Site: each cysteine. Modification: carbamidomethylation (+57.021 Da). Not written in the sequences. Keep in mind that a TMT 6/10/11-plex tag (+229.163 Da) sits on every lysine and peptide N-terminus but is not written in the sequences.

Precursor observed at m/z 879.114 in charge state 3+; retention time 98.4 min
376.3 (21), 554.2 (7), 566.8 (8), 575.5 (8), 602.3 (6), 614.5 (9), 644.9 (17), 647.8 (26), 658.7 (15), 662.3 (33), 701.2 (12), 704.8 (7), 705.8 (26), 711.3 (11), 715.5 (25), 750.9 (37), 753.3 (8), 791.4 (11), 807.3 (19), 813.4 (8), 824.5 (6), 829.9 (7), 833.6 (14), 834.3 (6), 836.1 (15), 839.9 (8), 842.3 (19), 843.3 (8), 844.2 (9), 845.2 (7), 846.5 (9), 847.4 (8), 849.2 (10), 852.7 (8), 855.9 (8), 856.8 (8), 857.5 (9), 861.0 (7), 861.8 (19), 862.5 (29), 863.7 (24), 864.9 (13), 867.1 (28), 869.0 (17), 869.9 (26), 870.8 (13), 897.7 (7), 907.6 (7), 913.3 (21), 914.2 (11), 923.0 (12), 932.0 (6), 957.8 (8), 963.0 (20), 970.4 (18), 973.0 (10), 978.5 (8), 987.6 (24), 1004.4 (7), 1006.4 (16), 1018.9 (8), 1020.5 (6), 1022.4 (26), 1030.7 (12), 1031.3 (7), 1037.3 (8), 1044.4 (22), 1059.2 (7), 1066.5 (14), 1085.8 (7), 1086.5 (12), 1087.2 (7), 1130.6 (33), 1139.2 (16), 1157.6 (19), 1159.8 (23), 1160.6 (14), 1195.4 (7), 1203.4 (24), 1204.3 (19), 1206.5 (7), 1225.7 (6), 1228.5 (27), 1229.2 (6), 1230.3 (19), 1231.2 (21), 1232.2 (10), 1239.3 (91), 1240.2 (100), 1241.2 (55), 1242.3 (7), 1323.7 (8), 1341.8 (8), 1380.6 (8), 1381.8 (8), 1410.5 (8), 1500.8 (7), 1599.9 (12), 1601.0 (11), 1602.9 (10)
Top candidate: SFCSMAGPNLIAIGSSESAQK plus a sodium ion in place of a proton (+21.982 Da), site not determined [very likely, 90%]
Source protein: N(G),N(G)-dimethylarginine dimethylaminohydrolase 1 (Ddah1, Q9CWS0)
Position in protein: 176-196
Observed mass: 2634.320 Da
Explained peaks: 376.3 is y1 | 575.5 is y3 | 647.8 is b10++ | 662.3 is y4 | 711.3 is b4 | 813.4 is y5 | 833.6 is y14++ | 842.3 is b5 | 843.3 is b5 iso1 | 861.8 is y15++ | 897.7 is y16++ | 913.3 is b6 | 914.2 is b6 iso1 | 963.0 is y17++ | 970.4 is b7 or y7-NH3 | 978.5 is b17-H2O++ | 987.6 is b17++ or y7 | 1006.4 is y18++ | 1044.4 is y8 | 1066.5 is b19++ | 1086.5 is y19++ | 1130.6 is b20++ | 1157.6 is y9 | 1228.5 is y10 | 1341.8 is y11

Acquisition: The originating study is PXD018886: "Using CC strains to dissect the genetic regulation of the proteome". Sample source (organism): Mus musculus. Digestion enzyme: trypsin. These are CID spectra acquired on Orbitrap Fusion Lumos. Fragment masses are of low resolution, good to about 0.5 m/z.